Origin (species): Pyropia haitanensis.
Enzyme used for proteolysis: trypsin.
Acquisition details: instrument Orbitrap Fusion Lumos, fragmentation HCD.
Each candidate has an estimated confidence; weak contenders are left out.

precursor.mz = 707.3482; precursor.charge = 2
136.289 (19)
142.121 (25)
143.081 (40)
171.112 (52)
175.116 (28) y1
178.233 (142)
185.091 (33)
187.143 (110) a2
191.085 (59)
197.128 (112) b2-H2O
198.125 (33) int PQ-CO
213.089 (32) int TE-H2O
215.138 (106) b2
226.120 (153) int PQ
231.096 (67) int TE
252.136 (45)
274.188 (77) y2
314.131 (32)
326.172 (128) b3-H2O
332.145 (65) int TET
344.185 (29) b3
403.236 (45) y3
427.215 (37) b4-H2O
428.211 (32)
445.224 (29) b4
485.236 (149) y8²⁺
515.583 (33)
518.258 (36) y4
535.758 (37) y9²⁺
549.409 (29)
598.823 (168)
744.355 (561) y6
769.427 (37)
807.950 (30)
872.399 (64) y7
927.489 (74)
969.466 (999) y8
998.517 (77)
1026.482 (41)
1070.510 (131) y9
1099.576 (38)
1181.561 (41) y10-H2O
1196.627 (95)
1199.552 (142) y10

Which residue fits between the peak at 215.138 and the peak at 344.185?
The residue matching the gap of 129.047 is glutamate (E), residue mass 129.043.

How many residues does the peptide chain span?
Its length is 12 residues.

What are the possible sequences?
LTETPQPEDEVR, firm

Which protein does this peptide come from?
Uncharacterized protein (I4F81_007402, A0ACC3C422, Pyropia yezoensis), residues 180 to 191 (not unique: other genes encoding it, 1).

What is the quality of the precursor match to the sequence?
Calculated m/z: 707.3464; error: +2.5 ppm.